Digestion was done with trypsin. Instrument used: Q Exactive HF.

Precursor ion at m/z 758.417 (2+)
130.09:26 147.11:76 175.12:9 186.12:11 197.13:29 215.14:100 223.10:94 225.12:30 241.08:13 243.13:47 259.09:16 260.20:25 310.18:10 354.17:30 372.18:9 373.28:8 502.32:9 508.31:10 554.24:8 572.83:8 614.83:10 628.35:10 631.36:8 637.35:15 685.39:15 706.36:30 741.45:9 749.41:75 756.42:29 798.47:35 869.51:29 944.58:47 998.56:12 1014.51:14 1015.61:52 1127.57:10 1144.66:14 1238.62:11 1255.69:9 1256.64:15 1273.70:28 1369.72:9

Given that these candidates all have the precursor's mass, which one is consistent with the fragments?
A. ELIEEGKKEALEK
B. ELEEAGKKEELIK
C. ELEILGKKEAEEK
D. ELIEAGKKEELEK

B; ELEEAGKKEELIK. Matched b and y fragment ions: 6 for A, 17 for B, 8 for C and 8 for D.

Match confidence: confident
Marked peaks: 130.09 y1-NH3; 147.11 y1; 186.12 internal GK; 215.14 a2; 225.12 b2-H2O; 241.08 internal EE-H2O; 243.13 b2; 259.09 internal EE; 260.20 y2; 354.17 b3-H2O; 372.18 b3; 373.28 y3; 502.32 y4; 508.31 y9 2+; 554.24 b5-H2O; 572.83 y10 2+; 628.35 y11-H2O 2+; 631.36 y5; 637.35 y11 2+; 685.39 y12-NH3 2+; 741.45 y6-H2O; 749.41 p-H2O 2+; 944.58 y8; 1014.51 b9; 1015.61 y9; 1144.66 y10; 1238.62 b11-H2O; 1255.69 y11-H2O; 1256.64 b11; 1273.70 y11; 1369.72 b12